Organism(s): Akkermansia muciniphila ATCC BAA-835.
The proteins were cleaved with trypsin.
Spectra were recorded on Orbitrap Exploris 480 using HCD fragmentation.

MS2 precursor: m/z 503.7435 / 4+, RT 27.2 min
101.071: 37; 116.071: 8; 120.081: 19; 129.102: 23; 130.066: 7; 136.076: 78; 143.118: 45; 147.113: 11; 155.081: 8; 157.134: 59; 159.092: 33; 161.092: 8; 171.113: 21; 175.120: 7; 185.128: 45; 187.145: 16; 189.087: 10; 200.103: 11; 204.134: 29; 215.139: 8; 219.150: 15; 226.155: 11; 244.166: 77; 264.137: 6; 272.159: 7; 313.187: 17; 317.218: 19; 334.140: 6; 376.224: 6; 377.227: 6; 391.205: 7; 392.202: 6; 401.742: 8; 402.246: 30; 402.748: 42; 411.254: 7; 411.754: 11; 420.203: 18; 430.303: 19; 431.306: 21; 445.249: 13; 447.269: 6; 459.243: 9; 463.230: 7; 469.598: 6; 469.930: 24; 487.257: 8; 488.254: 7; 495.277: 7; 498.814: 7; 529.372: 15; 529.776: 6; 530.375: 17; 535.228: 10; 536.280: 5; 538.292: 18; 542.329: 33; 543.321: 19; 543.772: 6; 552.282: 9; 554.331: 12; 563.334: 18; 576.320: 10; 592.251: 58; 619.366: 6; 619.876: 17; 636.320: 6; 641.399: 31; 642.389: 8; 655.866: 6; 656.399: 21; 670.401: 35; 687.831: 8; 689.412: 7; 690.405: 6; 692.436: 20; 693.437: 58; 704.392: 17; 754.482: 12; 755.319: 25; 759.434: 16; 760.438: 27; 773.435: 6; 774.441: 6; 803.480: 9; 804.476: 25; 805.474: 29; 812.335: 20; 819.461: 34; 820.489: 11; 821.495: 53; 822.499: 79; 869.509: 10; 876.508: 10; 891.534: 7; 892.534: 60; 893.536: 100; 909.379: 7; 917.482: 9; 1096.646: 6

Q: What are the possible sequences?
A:
  KDKNGNFIWPGYGDNMR (prob. 99%)

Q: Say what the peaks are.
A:
| m/z | ion |
|---|---|
| 136.076 | immonium Y |
| 592.251 | y5 |
| 159.092 | immonium W |
| 755.319 | y6 |
| 812.335 | y7 |
| 120.081 | immonium F |
| 420.203 | y3 |
| 535.228 | y4 |
| 917.482 | b8 |
| 552.282 | b9++ |
| 459.243 | b8++ |
| 175.120 | y1 |
| 909.379 | y8 |
| 543.772 | b9-NH3++ |
Likely co-fragmented peptide: IAQYVLLGK (2+), giving y1 147.113, b2 185.128, y2 204.134, b3 313.187, y3 317.218, y4 430.303, y5 529.372, y6 692.436, y7 820.489, y8 891.534